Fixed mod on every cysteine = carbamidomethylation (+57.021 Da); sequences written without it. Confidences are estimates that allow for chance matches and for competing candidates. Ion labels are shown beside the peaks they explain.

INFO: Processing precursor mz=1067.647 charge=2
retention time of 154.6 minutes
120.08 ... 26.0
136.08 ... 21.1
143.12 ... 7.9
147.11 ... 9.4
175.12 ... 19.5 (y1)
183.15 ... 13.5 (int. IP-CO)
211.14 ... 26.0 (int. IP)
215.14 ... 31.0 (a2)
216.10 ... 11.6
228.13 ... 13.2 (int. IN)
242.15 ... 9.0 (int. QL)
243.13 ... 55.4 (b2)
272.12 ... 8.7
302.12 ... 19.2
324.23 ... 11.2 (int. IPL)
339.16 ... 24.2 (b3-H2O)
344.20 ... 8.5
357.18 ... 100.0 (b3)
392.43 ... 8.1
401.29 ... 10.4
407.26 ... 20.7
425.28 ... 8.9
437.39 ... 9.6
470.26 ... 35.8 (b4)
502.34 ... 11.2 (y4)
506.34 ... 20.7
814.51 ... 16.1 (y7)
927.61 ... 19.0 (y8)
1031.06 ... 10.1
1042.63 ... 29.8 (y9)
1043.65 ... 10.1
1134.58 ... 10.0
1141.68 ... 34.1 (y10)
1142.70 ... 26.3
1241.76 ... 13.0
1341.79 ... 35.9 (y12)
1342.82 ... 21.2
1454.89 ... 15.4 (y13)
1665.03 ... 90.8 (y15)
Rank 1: [Formyl]-TINIPLLTVVDLAQLTLLR
How sure: likely
Close rivals: T[Formyl]INIPLLTVVDLAQLTLLR [long shot]
Too few site-determining ions to place the modification firmly.
Taxon: Mus musculus; Measured neutral mass: 2133.279 Da

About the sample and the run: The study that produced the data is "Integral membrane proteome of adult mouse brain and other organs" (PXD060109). The sample was sourced from Mus musculus. Conditions of this sample: genotype: wild type; material: skeletal muscle; extract: integral membrane fraction (carbonate-extracted); time: adult. Proteins were subjected to digestion with trypsin.